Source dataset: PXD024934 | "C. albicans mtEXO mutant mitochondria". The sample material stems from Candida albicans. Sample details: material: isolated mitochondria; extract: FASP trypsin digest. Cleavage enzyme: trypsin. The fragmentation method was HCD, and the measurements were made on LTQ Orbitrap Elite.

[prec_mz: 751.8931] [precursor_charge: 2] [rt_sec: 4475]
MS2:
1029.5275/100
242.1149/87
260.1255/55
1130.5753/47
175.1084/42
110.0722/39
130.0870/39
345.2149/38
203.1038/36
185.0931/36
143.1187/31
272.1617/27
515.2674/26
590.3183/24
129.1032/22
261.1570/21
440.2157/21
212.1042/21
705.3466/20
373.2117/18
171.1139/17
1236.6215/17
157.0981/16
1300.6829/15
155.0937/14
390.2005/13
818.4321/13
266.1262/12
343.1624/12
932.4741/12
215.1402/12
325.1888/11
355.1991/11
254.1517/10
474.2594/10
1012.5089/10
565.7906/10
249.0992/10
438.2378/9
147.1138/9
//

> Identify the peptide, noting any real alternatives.
TTGITPNLDSIENK
Estimated probability: 0.99

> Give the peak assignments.
1029.5275 is y9; 242.1149 is b3-18; 260.1255 is b3; 1130.5753 is y10; 175.1084 is a2; 130.0870 is y1-17; 345.2149 is a4; 203.1038 is b2; 185.0931 is b2-18; 143.1187 is internal GI-28; 272.1617 is internal TGI; 515.2674 is y9(2+); 590.3183 is y5; 129.1032 is y1-18; 261.1570 is y2; 440.2157 is internal PNLD; 212.1042 is internal PN; 705.3466 is y6; 373.2117 is b4; 171.1139 is internal GI; 1300.6829 is y12; 390.2005 is y3; 818.4321 is y7; 343.1624 is internal NLD; 932.4741 is y8; 215.1402 is internal IT; 325.1888 is internal PNL; 355.1991 is b4-18; 254.1517 is internal TGI-18; 474.2594 is b5; 1012.5089 is y9-17; 565.7906 is y10(2+); 147.1138 is y1

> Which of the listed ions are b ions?
b2, b3, b4 and b5.

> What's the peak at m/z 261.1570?
Ion y2 is the peak at m/z 261.1570: the last 2 residues (NK), charge 1+.

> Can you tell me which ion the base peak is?
Peak at m/z 1029.5275, assigned y9: the last 9 residues (PNLDSIENK), charge 1+.

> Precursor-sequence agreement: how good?
The error is +6.1 ppm, given a calculated m/z of 751.8885.